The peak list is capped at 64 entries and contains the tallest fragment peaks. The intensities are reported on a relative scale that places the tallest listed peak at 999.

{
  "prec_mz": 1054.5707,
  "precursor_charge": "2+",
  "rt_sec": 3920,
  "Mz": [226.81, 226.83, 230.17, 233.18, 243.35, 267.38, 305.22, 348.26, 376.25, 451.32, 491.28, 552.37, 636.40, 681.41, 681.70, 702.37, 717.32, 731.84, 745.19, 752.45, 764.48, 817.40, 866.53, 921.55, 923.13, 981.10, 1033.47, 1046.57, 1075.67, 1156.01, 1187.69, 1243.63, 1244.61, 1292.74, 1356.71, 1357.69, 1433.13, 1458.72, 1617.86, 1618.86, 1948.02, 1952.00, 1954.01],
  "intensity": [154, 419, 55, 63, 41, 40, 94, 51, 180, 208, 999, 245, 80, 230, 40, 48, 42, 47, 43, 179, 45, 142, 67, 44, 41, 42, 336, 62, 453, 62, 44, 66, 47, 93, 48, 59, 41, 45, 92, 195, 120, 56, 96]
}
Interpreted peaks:
- 305.22: tag ion
- 348.26: a1
- 376.25: b1
- 451.32: y1
- 491.28: b2
- 552.37: y2
- 681.41: y3
- 702.37: b4
- 752.45: y4
- 817.40: b5
- 1033.47: b7
- 1075.67: y7
- 1356.71: b10
- 1617.86: y12
Peptide: [+304.2071]-ADPNDTDPLLAETK[+304.2071]
Confidence in the match: confident
Lower-ranked matches: none in contention
Monoisotopic mass: 2107.1294 Da
Cleavages seen: 9 of 13
Neutral mass: 2107.127 Da
Specificity: one end was not made by the enzyme

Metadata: Digestion of the proteins employed trypsin. Analysis was carried out on Orbitrap Fusion Lumos.